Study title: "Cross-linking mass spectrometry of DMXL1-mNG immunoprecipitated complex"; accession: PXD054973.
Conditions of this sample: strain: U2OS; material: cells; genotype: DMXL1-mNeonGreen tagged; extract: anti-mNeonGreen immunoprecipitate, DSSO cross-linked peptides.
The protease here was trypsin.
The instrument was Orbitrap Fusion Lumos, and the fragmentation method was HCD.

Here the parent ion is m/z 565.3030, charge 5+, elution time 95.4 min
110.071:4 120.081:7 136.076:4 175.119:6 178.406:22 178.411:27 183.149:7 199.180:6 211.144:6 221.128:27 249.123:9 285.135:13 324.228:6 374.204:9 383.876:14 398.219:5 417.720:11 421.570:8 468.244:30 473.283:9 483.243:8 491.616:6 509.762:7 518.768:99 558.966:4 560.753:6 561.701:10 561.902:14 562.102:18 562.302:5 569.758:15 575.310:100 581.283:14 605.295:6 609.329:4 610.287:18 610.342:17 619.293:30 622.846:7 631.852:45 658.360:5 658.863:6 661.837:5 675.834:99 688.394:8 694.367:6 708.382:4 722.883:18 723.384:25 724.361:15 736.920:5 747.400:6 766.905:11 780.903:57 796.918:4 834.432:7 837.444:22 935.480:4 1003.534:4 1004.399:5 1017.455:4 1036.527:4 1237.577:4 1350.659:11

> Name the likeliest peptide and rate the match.
FHLNDLACHSVLPLLLTTSHHNALR (0.99)

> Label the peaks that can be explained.
110.07	immonium H
120.08	immonium F
175.12	y1
183.15	int LP-CO
211.14	int LP
285.14	b2
324.23	int LPL
374.20	y6 2+
383.88	y10 3+
398.22	b3
417.72	y7 2+
421.57	y11 3+
468.24	y8 2+
473.28	y4
483.24	b13 3+
491.62	y13 3+
509.76	y9-H2O 2+
518.77	y9 2+
560.75	b10-H2O 2+
561.70	precursor-H2O 5+
561.90	precursor-NH3 5+
562.10	precursor-NH3 5+ isotope
562.30	precursor-NH3 5+ 2nd isotope
569.76	b10 2+
575.31	y10 2+
610.29	b11-H2O 2+
610.34	y5
619.29	b11 2+
622.85	y11-H2O 2+
631.85	y11 2+
675.83	b12 2+
688.39	y12 2+
724.36	b13 2+
736.92	y13 2+
747.40	y6
780.90	b14 2+
834.43	y7
837.44	b15 2+
935.48	y8
1036.53	y9
1237.58	b11
1350.66	b12

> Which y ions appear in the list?
y1, y4, y5, y6, y7, y8, y9, y10, y11, y12 and y13.

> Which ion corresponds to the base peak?
The ion y10 2+ accounts for m/z 575.310: the last 10 residues (LTTSHHNALR), charge 2+.

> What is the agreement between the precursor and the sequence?
That is an error of -0.8 ppm, since the calculated m/z is 565.3035.

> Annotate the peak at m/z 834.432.
mz=834.432; ion=y7; description=the last 7 residues (SHHNALR), charge 1+